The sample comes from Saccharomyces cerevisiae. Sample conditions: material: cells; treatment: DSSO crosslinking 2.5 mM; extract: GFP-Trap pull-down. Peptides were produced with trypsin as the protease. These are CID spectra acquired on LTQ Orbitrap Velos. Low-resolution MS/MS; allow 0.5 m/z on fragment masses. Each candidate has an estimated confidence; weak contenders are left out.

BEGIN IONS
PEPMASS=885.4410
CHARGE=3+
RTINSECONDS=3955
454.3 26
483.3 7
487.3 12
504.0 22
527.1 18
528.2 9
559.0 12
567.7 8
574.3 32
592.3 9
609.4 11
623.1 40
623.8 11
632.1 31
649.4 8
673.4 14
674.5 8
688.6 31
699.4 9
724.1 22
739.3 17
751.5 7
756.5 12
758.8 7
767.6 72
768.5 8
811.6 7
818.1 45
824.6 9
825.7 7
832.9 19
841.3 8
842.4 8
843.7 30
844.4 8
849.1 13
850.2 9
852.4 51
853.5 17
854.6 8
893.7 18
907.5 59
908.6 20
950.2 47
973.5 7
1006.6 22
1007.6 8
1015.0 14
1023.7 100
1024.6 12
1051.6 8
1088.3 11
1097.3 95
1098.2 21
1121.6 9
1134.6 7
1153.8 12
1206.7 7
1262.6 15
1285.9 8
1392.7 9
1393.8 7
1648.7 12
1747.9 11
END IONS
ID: YANLFFLC(triox)TSAIQQVPHVSPTNR [90%]
Modifications: trioxidation on C8 | Formula: C118H180N32O36S | Theoretical neutral mass: 2653.2959 Da | Share of listed intensity explained: 72% | Protein match: Phospholipid-transporting ATPase DRS2 (DRS2, P39524) | Residues the ladder does not order: Y1-N3, P16-H17, P20-R23
Annotation: 454.3 y8(2+); 483.3 y13(3+); 487.3 y4; 504.0 y9(2+); 567.7 y10(2+); 574.3 y5; 592.3 b5-NH3; 609.4 b5; 632.1 y11(2+); 673.4 y6; 674.5 y6 iso1; 688.6 y12(2+); 724.1 y13(2+); 739.3 b6-NH3; 767.6 y14(2+); 818.1 y15(2+); 852.4 b7-NH3; 853.5 b7-NH3 iso1; 893.7 y16(2+); 907.5 y8; 908.6 y8 iso1; 950.2 y17(2+); 1006.6 y9; 1007.6 y9 iso1; 1023.7 y18(2+); 1088.3 y19-H2O(2+); 1097.3 y19(2+); 1121.6 b9; 1134.6 y10; 1153.8 y20(2+); 1262.6 y11; 1392.7 b12; 1393.8 b12 iso1; 1648.7 b14; 1747.9 b15